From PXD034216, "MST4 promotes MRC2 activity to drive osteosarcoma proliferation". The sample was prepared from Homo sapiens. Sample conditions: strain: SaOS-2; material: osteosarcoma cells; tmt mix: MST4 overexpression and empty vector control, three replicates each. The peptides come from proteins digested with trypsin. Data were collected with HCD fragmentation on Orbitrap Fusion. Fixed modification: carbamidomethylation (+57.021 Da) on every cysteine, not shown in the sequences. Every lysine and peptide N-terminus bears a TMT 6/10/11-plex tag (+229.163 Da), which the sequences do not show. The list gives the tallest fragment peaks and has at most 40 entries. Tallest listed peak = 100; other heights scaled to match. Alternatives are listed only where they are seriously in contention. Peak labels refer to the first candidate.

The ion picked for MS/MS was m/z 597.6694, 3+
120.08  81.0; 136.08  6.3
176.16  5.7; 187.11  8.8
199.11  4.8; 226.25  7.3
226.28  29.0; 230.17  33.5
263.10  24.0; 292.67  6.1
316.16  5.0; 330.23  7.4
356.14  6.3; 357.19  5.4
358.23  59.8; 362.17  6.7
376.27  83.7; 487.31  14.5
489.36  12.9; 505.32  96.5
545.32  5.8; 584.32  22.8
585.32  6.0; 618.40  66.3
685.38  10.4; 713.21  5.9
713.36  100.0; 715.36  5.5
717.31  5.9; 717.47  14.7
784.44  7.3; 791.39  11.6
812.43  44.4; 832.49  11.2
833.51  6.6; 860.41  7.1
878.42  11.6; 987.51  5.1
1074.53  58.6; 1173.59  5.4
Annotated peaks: 376.27 is y_1 +K, 505.32 is y_2 +E, 618.40 is y_3 +L, 717.47 is y_4 +V, 832.49 is y_5 +D, 358.23 is b_1 +Q, 584.32 is b_3 +PE, 713.36 is b_4 +E, 812.43 is b_5 +V, 1074.53 is b_7 +FD, 1173.59 is b_8 +V, 487.31 is y_2-H2O, 330.23 is a_1, 784.44 is a_5, 263.10 is int. FD, 356.14 is int. PEE, 362.17 is int. VFD, 120.08 is immonium F, 230.17 is whole tag
Best hit: QPEEVFDVLEK 0.99
Elemental formula: C76[13C]8H133N15[15N]2O25
Calculated monoisotopic mass: 1789.9868 Da
Precursor mass error: -0.2 ppm
Share of listed intensity explained: 81%
Cleavages seen: 9 of 10
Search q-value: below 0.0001
Precursor neutral mass: 1789.986 Da